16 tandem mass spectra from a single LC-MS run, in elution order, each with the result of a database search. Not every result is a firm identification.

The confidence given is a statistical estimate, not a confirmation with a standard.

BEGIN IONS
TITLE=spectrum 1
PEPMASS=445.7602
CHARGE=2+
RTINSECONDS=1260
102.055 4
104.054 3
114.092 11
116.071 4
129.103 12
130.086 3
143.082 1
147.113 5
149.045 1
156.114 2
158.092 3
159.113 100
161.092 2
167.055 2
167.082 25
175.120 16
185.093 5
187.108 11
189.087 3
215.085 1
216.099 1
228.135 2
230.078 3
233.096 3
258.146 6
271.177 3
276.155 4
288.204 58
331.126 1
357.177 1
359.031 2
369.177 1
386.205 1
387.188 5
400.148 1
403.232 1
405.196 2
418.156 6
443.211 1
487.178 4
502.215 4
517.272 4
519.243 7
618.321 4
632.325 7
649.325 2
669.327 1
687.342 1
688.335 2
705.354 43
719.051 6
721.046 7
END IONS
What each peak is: 175.120 -> y1+ +R, 288.204 -> y2+ +L, 403.232 -> y3+ +D, 158.092 -> y1-NH3+, 271.177 -> y2-NH3+, 386.205 -> y3-NH3+
Putative peptide: KVYPDLR
Match confidence: likely
Close rivals: none

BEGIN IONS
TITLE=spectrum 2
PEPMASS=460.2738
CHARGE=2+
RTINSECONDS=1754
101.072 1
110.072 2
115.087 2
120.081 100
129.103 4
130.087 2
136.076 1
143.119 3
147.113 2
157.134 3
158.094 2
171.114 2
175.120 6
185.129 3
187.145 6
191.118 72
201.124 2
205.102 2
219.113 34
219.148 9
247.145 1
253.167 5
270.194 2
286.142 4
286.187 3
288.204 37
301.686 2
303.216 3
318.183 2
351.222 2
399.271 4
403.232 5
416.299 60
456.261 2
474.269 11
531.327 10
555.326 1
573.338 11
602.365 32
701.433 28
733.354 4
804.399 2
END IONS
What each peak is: 147.113 -> y1+ +K, 303.216 -> y2+ +R, 416.299 -> y3+ +L, 531.327 -> y4+ +D, 602.365 -> y5+ +A, 301.686 -> y5++, 701.433 -> y6+ +V, 351.222 -> y6++, 219.113 -> b2+ +AF, 318.183 -> b3+ +V, 129.103 -> y1-H2O+, 130.087 -> y1-NH3+, 286.187 -> y2-NH3+, 399.271 -> y3-NH3+, 191.118 -> a2+, 143.119 -> int(VA-CO), 171.114 -> int(VA), 219.148 -> int(FV-CO), 247.145 -> int(FV), 270.194 -> int(LR), 286.142 -> int(VAD), 456.261 -> int(ADLR), 120.081 -> imm(F)
Putative peptide: AFVADLRK
Match confidence: near certain
Close rivals: none
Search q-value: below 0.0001; Order not shown by the fragments: A1-F2

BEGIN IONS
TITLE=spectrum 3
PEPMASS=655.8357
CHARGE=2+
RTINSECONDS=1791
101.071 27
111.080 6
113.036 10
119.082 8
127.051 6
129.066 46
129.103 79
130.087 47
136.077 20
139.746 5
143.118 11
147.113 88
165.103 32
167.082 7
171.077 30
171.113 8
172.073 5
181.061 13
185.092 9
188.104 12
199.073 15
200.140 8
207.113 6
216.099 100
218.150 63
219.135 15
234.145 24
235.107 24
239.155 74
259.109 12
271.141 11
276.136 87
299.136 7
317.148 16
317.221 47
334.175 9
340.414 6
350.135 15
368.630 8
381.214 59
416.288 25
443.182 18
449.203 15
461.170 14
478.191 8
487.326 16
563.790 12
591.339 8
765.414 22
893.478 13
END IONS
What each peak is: 147.113 -> y1+ +K, 218.150 -> y2+ +A, 317.221 -> y3+ +V, 416.288 -> y4+ +V, 487.326 -> y5+ +A, 765.414 -> y7+ +DY, 893.478 -> y8+ +Q, 216.099 -> b2+ +TN, 317.148 -> b3+ +T, 129.103 -> y1-H2O+, 130.087 -> y1-NH3+, 200.140 -> y2-H2O+, 199.073 -> b2-NH3+, 299.136 -> b3-H2O+, 188.104 -> a2+, 143.118 -> int(AV-CO), 171.113 -> int(AV), 207.113 -> int(YA-CO), 235.107 -> int(YA), 334.175 -> int(YAV), 350.135 -> int(DYA), 449.203 -> int(DYAV), 101.071 -> imm(Q), 136.077 -> imm(Y)
Putative peptide: TNTTQDYAVVAK
Match confidence: near certain
Close rivals: none
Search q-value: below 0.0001; Order not shown by the fragments: T1-N2, D6-Y7

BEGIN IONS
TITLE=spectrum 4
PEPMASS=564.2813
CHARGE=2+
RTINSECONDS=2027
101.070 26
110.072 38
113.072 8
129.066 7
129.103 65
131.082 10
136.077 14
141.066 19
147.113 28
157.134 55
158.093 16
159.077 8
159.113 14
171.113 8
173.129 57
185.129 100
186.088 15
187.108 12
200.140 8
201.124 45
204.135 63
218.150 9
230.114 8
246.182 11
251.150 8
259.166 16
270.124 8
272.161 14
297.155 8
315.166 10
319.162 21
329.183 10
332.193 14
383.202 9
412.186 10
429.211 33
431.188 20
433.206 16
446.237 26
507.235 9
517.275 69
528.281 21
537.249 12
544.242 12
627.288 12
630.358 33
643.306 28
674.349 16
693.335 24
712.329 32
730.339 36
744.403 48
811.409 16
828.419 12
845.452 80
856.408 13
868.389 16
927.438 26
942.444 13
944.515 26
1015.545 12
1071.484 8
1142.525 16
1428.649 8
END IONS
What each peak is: 507.235 -> y4+, 693.335 -> y6+ +SV, 856.408 -> y7+ +Y, 927.438 -> y8+ +A, 201.124 -> b2+ +SI, 272.161 -> b3+ +A, 158.093 -> y1-NH3+, 173.129 -> a2+, 136.077 -> imm(Y)
Putative peptide: SIAYSVTAC[Carbamidomethyl]R
Match confidence: very likely
Close rivals: none
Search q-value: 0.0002; Order not shown by the fragments: S1-I2, S5-V6, T7-R10
Probable second peptide in the scan: LAVTNIANNAK (2+), giving 147.113 -> y1+, 185.129 -> b2+, 218.150 -> y2+, 332.193 -> y3+, 446.237 -> y4+, 517.275 -> y5+, 630.358 -> y6+, 744.403 -> y7+, 845.452 -> y8+, 944.515 -> y9+

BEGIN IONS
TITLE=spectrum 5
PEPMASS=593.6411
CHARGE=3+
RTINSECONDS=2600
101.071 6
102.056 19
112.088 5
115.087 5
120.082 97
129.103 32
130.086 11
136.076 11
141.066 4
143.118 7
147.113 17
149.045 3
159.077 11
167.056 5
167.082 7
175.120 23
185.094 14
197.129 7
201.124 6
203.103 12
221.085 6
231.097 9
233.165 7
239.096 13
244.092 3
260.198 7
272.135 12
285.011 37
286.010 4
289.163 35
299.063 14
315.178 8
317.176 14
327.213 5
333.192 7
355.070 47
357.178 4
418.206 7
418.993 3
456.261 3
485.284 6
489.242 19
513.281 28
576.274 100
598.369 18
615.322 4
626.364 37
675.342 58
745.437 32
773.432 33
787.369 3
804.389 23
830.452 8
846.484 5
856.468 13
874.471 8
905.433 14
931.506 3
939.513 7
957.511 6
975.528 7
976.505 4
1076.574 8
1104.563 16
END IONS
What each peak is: 175.120 -> y1+ +R, 289.163 -> y2+ +N, 418.206 -> y3+ +E, 489.242 -> y4+ +A, 576.274 -> y5+ +S, 675.342 -> y6+ +V, 804.389 -> y7+ +E, 905.433 -> y8+ +T, 327.213 -> b3+ +GIR, 513.281 -> b5+ +GE, 626.364 -> b6+ +L, 773.432 -> b7+ +F, 874.471 -> b8+ +T, 975.528 -> b9+ +T, 1104.563 -> b10+ +E, 272.135 -> y2-NH3+, 856.468 -> b8-H2O+, 957.511 -> b9-H2O+, 143.118 -> a2+, 485.284 -> a5+, 598.369 -> a6+, 745.437 -> a7+, 846.484 -> a8+, 1076.574 -> a10+, 141.066 -> int(SA-H2O), 159.077 -> int(SA), 185.094 -> int(TT-H2O), 203.103 -> int(TT), 231.097 -> int(TE), 244.092 -> int(EN), 102.056 -> imm(E), 112.088 -> imm(R-NH3), 120.082 -> imm(F)
Putative peptide: GIRGELFTTEVSAENR
Match confidence: near certain
Close rivals: none
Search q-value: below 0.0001; Order not shown by the fragments: G1-R3, G4-E5

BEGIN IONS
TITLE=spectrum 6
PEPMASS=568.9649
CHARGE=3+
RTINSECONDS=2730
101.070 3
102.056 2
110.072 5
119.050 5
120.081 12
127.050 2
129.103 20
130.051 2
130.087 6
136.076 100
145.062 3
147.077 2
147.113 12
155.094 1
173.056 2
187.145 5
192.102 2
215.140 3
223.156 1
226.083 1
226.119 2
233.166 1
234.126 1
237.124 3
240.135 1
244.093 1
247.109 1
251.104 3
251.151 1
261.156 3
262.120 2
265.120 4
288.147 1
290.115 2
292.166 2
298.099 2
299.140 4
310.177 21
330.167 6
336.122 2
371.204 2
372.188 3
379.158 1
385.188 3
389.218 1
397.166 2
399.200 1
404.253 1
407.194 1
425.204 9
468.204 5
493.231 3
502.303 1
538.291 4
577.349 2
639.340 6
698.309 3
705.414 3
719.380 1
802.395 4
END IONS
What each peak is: 147.113 -> y1+ +K, 404.253 -> y4+ +SGI, 705.414 -> y7+ +STL, 298.099 -> b2+ +HC[Carbamidomethyl], 397.166 -> b3+ +V, 468.204 -> b4+ +A, 129.103 -> y1-H2O+, 130.087 -> y1-NH3+, 379.158 -> b3-H2O+, 698.309 -> b6-H2O+, 110.072 -> imm(H), 120.081 -> imm(F)
Putative peptide: HC[Carbamidomethyl]VAFTGAGVSTLSGIK
Match confidence: very likely
Close rivals: none
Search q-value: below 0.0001; Order not shown by the fragments: H1-C2, F5-V10, S11-L13, S14-I16
Probable second peptide in the scan: DGYYTIDYK (2+), giving 173.056 -> b2+, 310.177 -> y2+, 336.122 -> b3+, 425.204 -> y3+, 538.291 -> y4+, 639.340 -> y5+, 802.395 -> y6+

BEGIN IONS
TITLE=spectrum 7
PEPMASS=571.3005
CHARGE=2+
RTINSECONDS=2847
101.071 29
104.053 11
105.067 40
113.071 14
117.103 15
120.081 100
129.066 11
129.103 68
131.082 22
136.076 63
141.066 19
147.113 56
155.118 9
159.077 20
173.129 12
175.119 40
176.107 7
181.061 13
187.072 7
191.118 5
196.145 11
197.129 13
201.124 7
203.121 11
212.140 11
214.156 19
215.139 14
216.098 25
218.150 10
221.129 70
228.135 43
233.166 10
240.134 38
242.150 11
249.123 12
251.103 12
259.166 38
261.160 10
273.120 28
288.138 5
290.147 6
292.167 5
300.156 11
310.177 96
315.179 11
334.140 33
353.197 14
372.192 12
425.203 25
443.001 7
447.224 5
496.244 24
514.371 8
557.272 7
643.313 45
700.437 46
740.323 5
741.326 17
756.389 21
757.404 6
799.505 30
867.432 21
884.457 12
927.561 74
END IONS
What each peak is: 147.113 -> y1+ +K, 310.177 -> y2+ +Y, 425.203 -> y3+ +D, 496.244 -> y4+ +A, 643.313 -> y5+ +F, 756.389 -> y6+ +I, 884.457 -> y7+ +Q, 159.077 -> b2+ +GT, 129.103 -> y1-H2O+, 292.167 -> y2-H2O+, 867.432 -> y7-NH3+, 141.066 -> b2-H2O+, 240.134 -> b3-H2O+, 131.082 -> a2+, 334.140 -> int(FAD), 447.224 -> int(IFAD), 101.071 -> imm(Q), 120.081 -> imm(F), 136.076 -> imm(Y)
Putative peptide: GTVQIFADYK
Match confidence: near certain
Close rivals: none
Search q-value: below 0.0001; Order not shown by the fragments: G1-T2
Probable second peptide in the scan: SQGAVGELILR (2+), giving 175.119 -> y1+, 216.098 -> b2+, 273.120 -> b3+, 514.371 -> y4+, 700.437 -> y6+, 799.505 -> y7+, 927.561 -> y9+

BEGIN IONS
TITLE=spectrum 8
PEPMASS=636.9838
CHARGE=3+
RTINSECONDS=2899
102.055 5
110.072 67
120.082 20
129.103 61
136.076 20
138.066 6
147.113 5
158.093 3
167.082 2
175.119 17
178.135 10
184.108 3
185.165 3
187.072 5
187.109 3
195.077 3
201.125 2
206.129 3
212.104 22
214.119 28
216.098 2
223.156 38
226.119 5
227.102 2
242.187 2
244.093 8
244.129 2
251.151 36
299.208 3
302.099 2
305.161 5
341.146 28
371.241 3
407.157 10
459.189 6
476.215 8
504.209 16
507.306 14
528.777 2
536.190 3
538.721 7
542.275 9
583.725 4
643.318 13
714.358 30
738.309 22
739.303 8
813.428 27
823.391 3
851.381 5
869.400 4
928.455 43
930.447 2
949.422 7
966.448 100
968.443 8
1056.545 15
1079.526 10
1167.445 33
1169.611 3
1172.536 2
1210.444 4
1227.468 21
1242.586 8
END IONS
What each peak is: 175.119 -> y1+ +R, 507.306 -> y4+ +KGF, 869.400 -> y7+ +SC[Carbamidomethyl]D, 966.448 -> y8+ +P, 1079.526 -> y9+ +I, 1242.586 -> y10+ +Y, 214.119 -> b3+ +GGV, 158.093 -> y1-NH3+, 305.161 -> y2-NH3+, 851.381 -> y7-H2O+, 949.422 -> y8-NH3+, 341.146 -> int(PNE), 407.157 -> int(NEY), 504.209 -> int(PNEY), 102.055 -> imm(E), 120.082 -> imm(F), 136.076 -> imm(Y)
Putative peptide: GGVIPNEYIPSC[Carbamidomethyl]DKGFR
Match confidence: very likely
Close rivals: none
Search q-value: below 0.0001; Order not shown by the fragments: G1-V3, I4-E7, S11-D13, K14-F16
Probable second peptide in the scan: HLGEEGDIKDVATGYFR (3+), giving 251.151 -> b2+, 542.275 -> y4+, 643.318 -> y5+, 714.358 -> y6+, 738.309 -> b7+, 813.428 -> y7+, 928.455 -> y8+, 1056.545 -> y9+

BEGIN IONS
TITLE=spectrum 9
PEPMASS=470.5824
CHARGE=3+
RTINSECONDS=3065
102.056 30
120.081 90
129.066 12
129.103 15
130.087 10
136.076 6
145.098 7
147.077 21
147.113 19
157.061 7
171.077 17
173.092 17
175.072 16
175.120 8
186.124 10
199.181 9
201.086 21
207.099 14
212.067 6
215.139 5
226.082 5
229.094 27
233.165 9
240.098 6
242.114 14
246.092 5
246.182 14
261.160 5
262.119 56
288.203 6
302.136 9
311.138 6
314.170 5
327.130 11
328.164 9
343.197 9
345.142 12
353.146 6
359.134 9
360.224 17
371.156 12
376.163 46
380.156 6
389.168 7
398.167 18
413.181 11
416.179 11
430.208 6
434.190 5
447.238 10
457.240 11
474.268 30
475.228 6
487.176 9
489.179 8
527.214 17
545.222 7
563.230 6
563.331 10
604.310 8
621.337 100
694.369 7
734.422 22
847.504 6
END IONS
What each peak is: 147.113 -> y1+ +K, 246.182 -> y2+ +V, 360.224 -> y3+ +N, 474.268 -> y4+ +N, 621.337 -> y5+ +F, 734.422 -> y6+ +I, 847.504 -> y7+ +L, 175.072 -> b2+ +SS, 434.190 -> b5+ +STA, 563.230 -> b6+ +E, 129.103 -> y1-H2O+, 130.087 -> y1-NH3+, 343.197 -> y3-NH3+, 457.240 -> y4-NH3+, 604.310 -> y5-NH3+, 157.061 -> b2-H2O+, 345.142 -> b4-H2O+, 416.179 -> b5-H2O+, 545.222 -> b6-H2O+, 147.077 -> a2+, 145.098 -> int(TA-CO), 173.092 -> int(TA), 201.086 -> int(AE), 229.094 -> int(NN), 233.165 -> int(IF-CO), 261.160 -> int(IF), 262.119 -> int(FN), 302.136 -> int(TAE), 314.170 -> int(AEL), 328.164 -> int(NNV), 376.163 -> int(FNN), 389.168 -> int(STAE), 475.228 -> int(FNNV), 102.056 -> imm(E), 120.081 -> imm(F)
Putative peptide: SSSTAELIFNNVK
Match confidence: near certain
Close rivals: none
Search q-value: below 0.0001; Order not shown by the fragments: S3-A5

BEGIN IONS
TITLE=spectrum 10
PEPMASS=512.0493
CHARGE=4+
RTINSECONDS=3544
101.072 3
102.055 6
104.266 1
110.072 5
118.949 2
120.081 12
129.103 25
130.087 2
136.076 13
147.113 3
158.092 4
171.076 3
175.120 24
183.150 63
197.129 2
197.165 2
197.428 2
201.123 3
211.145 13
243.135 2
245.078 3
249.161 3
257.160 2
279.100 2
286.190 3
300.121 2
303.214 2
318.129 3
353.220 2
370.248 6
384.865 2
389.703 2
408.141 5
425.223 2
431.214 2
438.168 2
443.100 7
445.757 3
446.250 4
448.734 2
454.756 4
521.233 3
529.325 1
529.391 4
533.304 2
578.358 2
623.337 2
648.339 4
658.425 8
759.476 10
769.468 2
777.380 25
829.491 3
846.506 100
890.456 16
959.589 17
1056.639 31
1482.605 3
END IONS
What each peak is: 175.120 -> y1+ +R, 303.214 -> y2+ +K, 529.391 -> y4+ +LL, 658.425 -> y5+ +E, 759.476 -> y6+ +T, 846.506 -> y7+ +S, 959.589 -> y8+ +I, 1056.639 -> y9+ +P, 578.358 -> y10++ +V, 257.160 -> b2+ +KQ, 370.248 -> b3+ +I, 533.304 -> b4+ +Y, 648.339 -> b5+ +D, 777.380 -> b6+ +E, 890.456 -> b7+ +I, 158.092 -> y1-NH3+, 286.190 -> y2-NH3+, 829.491 -> y7-NH3+, 353.220 -> b3-NH3+, 183.150 -> int(PI-CO), 197.129 -> int(VP), 201.123 -> int(IS), 211.145 -> int(PI), 243.135 -> int(EI), 245.078 -> int(DE), 279.100 -> int(YD), 300.121 -> int(STE-H2O), 318.129 -> int(STE), 408.141 -> int(YDE), 431.214 -> int(ISTE), 101.072 -> imm(Q), 102.055 -> imm(E), 136.076 -> imm(Y)
Putative peptide: KQIYDEIVPISTELLKR
Match confidence: near certain
Close rivals: none
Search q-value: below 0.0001; Order not shown by the fragments: K1-Q2

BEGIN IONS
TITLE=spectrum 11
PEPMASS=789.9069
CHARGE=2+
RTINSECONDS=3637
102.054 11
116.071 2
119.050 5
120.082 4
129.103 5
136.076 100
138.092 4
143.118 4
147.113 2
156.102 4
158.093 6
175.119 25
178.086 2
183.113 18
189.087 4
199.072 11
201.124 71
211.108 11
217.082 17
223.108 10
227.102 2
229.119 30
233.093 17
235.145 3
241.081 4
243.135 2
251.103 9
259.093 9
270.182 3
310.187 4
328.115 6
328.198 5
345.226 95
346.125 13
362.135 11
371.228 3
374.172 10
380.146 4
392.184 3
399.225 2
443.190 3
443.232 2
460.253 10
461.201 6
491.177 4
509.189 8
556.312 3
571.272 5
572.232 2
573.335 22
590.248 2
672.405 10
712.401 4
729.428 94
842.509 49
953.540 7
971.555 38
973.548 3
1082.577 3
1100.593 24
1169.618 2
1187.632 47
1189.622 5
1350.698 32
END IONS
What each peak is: 175.119 -> y1+ +R, 345.226 -> y3+ +GI, 460.253 -> y4+ +D, 573.335 -> y5+ +L, 672.405 -> y6+ +V, 729.428 -> y7+ +G, 842.509 -> y8+ +I, 971.555 -> y9+ +E, 1100.593 -> y10+ +E, 1187.632 -> y11+ +S, 1350.698 -> y12+ +Y, 229.119 -> b2+ +EV, 392.184 -> b3+ +Y, 158.093 -> y1-NH3+, 328.198 -> y3-NH3+, 443.232 -> y4-NH3+, 556.312 -> y5-NH3+, 712.401 -> y7-NH3+, 953.540 -> y9-H2O+, 1082.577 -> y10-H2O+, 1169.618 -> y11-H2O+, 211.108 -> b2-H2O+, 374.172 -> b3-H2O+, 461.201 -> b4-H2O+, 590.248 -> b5-H2O+, 102.054 -> a1+, 201.124 -> a2+, 189.087 -> int(SE-CO), 199.072 -> int(SE-H2O), 217.082 -> int(SE), 223.108 -> int(YS-CO), 233.093 -> int(YS-H2O), 241.081 -> int(EE-H2O), 243.135 -> int(EI), 251.103 -> int(YS), 259.093 -> int(EE), 270.182 -> int(IGV), 328.115 -> int(SEE-H2O), 346.125 -> int(SEE), 362.135 -> int(YSE-H2O), 380.146 -> int(YSE), 399.225 -> int(EIGV), 509.189 -> int(YSEE), 136.076 -> imm(Y)
Putative peptide: EVYSEEIGVLDGIR
Match confidence: near certain
Close rivals: none
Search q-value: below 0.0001; Order not shown by the fragments: E1-V2, G12-I13

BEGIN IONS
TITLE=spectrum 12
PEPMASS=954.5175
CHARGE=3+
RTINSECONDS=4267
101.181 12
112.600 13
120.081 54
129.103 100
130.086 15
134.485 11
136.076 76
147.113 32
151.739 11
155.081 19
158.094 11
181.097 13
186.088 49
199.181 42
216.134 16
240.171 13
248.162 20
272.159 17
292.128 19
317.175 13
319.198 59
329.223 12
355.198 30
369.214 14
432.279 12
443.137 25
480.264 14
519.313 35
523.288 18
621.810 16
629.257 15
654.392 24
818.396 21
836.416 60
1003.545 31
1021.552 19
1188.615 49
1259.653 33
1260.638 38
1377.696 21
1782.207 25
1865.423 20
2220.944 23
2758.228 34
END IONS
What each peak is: 147.113 -> y1+ +K, 248.162 -> y2+ +T, 319.198 -> y3+ +A, 432.279 -> y4+ +L, 519.313 -> y5+ +S, 1003.545 -> y9+, 1188.615 -> y11+ +NA, 1259.653 -> y12+ +A, 216.134 -> b2+ +SK, 329.223 -> b3+ +L, 836.416 -> b7+, 129.103 -> y1-H2O+, 130.086 -> y1-NH3+, 621.810 -> y12-NH3++, 818.396 -> b7-H2O+, 155.081 -> int(PG), 158.094 -> int(AN-CO), 186.088 -> int(AN), 272.159 -> int(SLA), 292.128 -> int(YQ), 355.198 -> int(PGLS), 136.076 -> imm(Y)
Putative peptide: SKLSEYQPGLSSVLIANAENLQSLATK
Match confidence: very likely
Close rivals: none
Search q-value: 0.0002; Order not shown by the fragments: S1-K2, S4-Q7, P8-I15, N17-A18, E19-Q22

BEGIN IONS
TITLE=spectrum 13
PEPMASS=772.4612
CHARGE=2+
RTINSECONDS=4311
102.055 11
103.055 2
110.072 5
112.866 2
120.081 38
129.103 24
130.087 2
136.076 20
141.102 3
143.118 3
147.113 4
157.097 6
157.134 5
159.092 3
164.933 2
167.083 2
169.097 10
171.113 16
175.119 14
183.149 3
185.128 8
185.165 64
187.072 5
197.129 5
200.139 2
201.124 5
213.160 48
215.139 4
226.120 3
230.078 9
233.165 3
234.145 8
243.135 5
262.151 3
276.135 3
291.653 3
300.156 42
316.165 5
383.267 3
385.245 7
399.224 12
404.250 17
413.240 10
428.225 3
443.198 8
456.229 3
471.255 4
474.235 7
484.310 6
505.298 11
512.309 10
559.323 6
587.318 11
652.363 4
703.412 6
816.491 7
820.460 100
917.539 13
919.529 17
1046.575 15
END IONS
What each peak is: 147.113 -> y1+ +K, 234.145 -> y2+ +S, 404.250 -> y4+ +GI, 505.298 -> y5+ +T, 652.363 -> y6+ +F, 820.460 -> y8+ +PA, 919.529 -> y9+ +V, 213.160 -> b2+ +LV, 383.267 -> b4+ +LG, 512.309 -> b5+ +E, 129.103 -> y1-H2O+, 130.087 -> y1-NH3+, 185.165 -> a2+, 484.310 -> a5+, 141.102 -> int(PA-CO), 143.118 -> int(LG-CO), 169.097 -> int(PA), 171.113 -> int(LG), 187.072 -> int(GE), 197.129 -> int(VP), 201.124 -> int(IS), 215.139 -> int(EI-CO), 243.135 -> int(EI), 300.156 -> int(LGE), 316.165 -> int(PAF), 399.224 -> int(VLGE), 413.240 -> int(LGEI), 474.235 -> int(PAFTG), 587.318 -> int(PAFTGI), 102.055 -> imm(E), 120.081 -> imm(F)
Putative peptide: LVLGEIVPAFTGISK
Match confidence: near certain
Close rivals: none
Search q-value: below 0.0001; Order not shown by the fragments: L1-V2, L3-G4, P8-A9, G12-I13

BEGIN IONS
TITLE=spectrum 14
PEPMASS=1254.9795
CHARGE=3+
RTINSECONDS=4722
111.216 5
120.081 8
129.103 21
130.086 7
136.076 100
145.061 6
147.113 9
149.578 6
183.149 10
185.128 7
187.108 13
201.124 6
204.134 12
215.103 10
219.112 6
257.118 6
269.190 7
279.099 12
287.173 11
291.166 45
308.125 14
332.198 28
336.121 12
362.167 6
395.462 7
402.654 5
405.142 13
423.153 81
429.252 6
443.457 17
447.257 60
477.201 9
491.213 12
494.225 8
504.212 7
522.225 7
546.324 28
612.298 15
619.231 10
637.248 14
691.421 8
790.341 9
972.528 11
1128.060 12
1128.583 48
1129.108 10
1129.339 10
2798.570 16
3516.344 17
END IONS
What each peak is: 147.113 -> y1+ +K, 204.134 -> y2+ +G, 291.166 -> y3+ +S, 447.257 -> y5+ +GV, 546.324 -> y6+ +V, 972.528 -> y10+, 145.061 -> b2+ +SG, 308.125 -> b3+ +Y, 423.153 -> b4+ +D, 522.225 -> b5+ +V, 637.248 -> b6+ +D, 129.103 -> y1-H2O+, 130.086 -> y1-NH3+, 187.108 -> y2-NH3+, 405.142 -> b4-H2O+, 504.212 -> b5-H2O+, 619.231 -> b6-H2O+, 494.225 -> a5+, 185.128 -> int(IA), 201.124 -> int(IS), 215.103 -> int(DV), 219.112 -> int(AF), 279.099 -> int(YD), 332.198 -> int(IAF), 336.121 -> int(GYD), 429.252 -> int(AFLP), 612.298 -> int(PISQAD), 120.081 -> imm(F), 136.076 -> imm(Y)
Putative peptide: SGYDVDLGSGIIAFLPISQADSQKVDNPESLVGVSGK
Match confidence: very likely
Close rivals: none
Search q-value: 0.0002; Order not shown by the fragments: S1-G2, L7-N27, P28-L31, G33-V34

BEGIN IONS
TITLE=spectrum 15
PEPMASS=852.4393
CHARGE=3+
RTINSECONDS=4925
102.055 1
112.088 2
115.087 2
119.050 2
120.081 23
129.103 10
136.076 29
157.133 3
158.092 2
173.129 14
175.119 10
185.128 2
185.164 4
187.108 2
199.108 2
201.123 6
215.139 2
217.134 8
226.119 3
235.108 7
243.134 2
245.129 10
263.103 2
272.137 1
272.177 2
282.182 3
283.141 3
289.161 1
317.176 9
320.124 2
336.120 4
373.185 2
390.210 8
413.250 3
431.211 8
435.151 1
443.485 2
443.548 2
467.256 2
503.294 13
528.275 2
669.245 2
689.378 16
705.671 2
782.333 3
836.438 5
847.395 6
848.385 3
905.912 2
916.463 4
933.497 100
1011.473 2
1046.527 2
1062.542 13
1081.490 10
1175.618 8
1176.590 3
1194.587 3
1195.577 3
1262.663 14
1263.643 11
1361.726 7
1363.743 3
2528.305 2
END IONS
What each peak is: 175.119 -> y1+ +R, 289.161 -> y2+ +N, 390.210 -> y3+ +T, 503.294 -> y4+ +L, 689.378 -> y5+ +W, 836.438 -> y6+ +F, 933.497 -> y7+ +P, 467.256 -> y7++, 1062.542 -> y8+ +E, 1175.618 -> y9+ +L, 1262.663 -> y10+ +S, 1361.726 -> y11+ +V, 413.250 -> b4+, 528.275 -> b5+ +D, 847.395 -> b8+ +FGD, 1081.490 -> b10+ +YA, 1194.587 -> b11+ +L, 158.092 -> y1-NH3+, 272.137 -> y2-NH3+, 373.185 -> y3-NH3+, 916.463 -> y7-NH3+, 283.141 -> b3-NH3+, 1176.590 -> b11-H2O+, 272.177 -> a3+, 157.133 -> int(AL-CO), 173.129 -> int(SL-CO), 185.128 -> int(AL), 187.108 -> int(VS), 201.123 -> int(SL), 215.139 -> int(LT), 217.134 -> int(PF-CO), 235.108 -> int(YA), 243.134 -> int(LE), 245.129 -> int(PF), 263.103 -> int(DF), 320.124 -> int(DFG), 336.120 -> int(GDY), 431.211 -> int(PFW), 435.151 -> int(DFGD), 102.055 -> imm(E), 112.088 -> imm(R-NH3), 120.081 -> imm(F), 136.076 -> imm(Y)
Putative peptide: GNKIDFGDYALVSLEPFWLTNR
Match confidence: near certain
Close rivals: none
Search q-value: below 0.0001; Order not shown by the fragments: G1-I4, F6-D8, Y9-A10

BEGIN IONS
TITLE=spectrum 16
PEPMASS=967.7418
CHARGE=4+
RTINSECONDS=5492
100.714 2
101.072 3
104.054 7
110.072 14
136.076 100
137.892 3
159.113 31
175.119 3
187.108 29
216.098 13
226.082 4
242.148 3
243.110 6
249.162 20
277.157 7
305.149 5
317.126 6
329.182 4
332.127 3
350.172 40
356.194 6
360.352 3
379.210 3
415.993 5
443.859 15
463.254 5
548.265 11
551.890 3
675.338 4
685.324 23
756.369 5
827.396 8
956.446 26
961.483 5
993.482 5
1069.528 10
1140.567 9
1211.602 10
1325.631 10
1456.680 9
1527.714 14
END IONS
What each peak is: 548.265 -> y6+, 685.324 -> y7+ +H, 756.369 -> y8+ +A, 827.396 -> y9+ +A, 956.446 -> y10+ +E, 1069.528 -> y11+ +I, 1140.567 -> y12+ +A, 1211.602 -> y13+ +A, 1325.631 -> y14+ +N, 1456.680 -> y15+ +M, 1527.714 -> y16+ +A, 187.108 -> b2+ +SV, 350.172 -> b3+ +Y, 463.254 -> b4+ +L, 159.113 -> a2+, 216.098 -> int(SQ), 242.148 -> int(QI), 317.126 -> int(AMN), 329.182 -> int(SQI), 332.127 -> int(MEA), 379.210 -> int(IQH), 101.072 -> imm(Q), 104.054 -> imm(M), 110.072 -> imm(H), 136.076 -> imm(Y)
Putative peptide: SVYLMEASQIIQHIASQTNLLAMNAAIEAAHAGDTGK
Match confidence: very likely
Close rivals: none
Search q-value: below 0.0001; Order not shown by the fragments: S1-V2, M5-L21, A32-K37

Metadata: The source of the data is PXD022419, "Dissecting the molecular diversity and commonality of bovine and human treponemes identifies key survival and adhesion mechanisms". Cleavage enzyme: trypsin. The instrument was Q Exactive.